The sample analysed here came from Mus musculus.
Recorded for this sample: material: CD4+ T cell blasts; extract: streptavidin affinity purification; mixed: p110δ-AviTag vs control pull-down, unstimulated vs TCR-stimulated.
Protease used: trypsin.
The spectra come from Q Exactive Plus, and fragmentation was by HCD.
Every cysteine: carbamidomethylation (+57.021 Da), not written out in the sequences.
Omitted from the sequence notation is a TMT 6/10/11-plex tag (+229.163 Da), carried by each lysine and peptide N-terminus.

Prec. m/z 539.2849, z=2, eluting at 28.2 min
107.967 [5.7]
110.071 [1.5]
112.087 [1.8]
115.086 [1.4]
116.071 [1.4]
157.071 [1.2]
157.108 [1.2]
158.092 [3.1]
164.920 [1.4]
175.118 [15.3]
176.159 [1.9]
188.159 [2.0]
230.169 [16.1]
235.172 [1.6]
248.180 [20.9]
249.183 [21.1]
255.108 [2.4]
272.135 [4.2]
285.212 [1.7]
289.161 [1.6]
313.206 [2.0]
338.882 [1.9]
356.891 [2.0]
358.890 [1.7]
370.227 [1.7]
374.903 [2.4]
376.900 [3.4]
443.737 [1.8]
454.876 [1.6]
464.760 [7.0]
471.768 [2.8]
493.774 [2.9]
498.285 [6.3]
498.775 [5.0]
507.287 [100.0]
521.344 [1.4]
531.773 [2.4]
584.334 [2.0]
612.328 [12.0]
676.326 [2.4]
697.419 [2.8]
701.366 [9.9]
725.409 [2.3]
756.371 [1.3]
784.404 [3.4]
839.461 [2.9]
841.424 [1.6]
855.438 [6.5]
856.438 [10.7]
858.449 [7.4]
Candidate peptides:
* M(ox)GQNLNR [90%]
Modifications: oxidation on M1
Elemental formula: C40[13C]4H77N14[15N]O14S
Bond coverage: 4 of 6
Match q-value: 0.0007
Protein match: Scaffold protein ILK (Ilk, O55222)
Protein positions: 155-161
Organism: Mus musculus
Precursor neutral mass: 1076.555 Da
Peak labels:
107.967 [5.7] "?"
110.071 [1.5] "?"
112.087 [1.8] "imm R-NH3"
115.086 [1.4] "?"
116.071 [1.4] "?"
157.071 [1.2] "?"
157.108 [1.2] "y1-H2O"
158.092 [3.1] "y1-NH3"
164.920 [1.4] "?"
175.118 [15.3] "y1"
176.159 [1.9] "?"
188.159 [2.0] "?"
230.169 [16.1] "cleaved tag"
235.172 [1.6] "?"
248.180 [20.9] "?"
249.183 [21.1] "?"
255.108 [2.4] "?"
272.135 [4.2] "y2-NH3"
285.212 [1.7] "?"
289.161 [1.6] "y2"
313.206 [2.0] "?"
338.882 [1.9] "?"
356.891 [2.0] "?"
358.890 [1.7] "?"
370.227 [1.7] "b2-CH4SO"
374.903 [2.4] "?"
376.900 [3.4] "?"
443.737 [1.8] "?"
454.876 [1.6] "?"
464.760 [7.0] "?"
471.768 [2.8] "?"
493.774 [2.9] "?"
498.285 [6.3] "b3-CH4SO"
498.775 [5.0] "?"
507.287 [100.0] "precursor-CH4SO++"
521.344 [1.4] "?"
531.773 [2.4] "?"
584.334 [2.0] "?"
612.328 [12.0] "b4-CH4SO"
676.326 [2.4] "b4"
697.419 [2.8] "?"
701.366 [9.9] "y6"
725.409 [2.3] "?"
756.371 [1.3] "?"
784.404 [3.4] "?"
839.461 [2.9] "b6-CH4SO"
841.424 [1.6] "?"
855.438 [6.5] "?"
856.438 [10.7] "?"
858.449 [7.4] "?"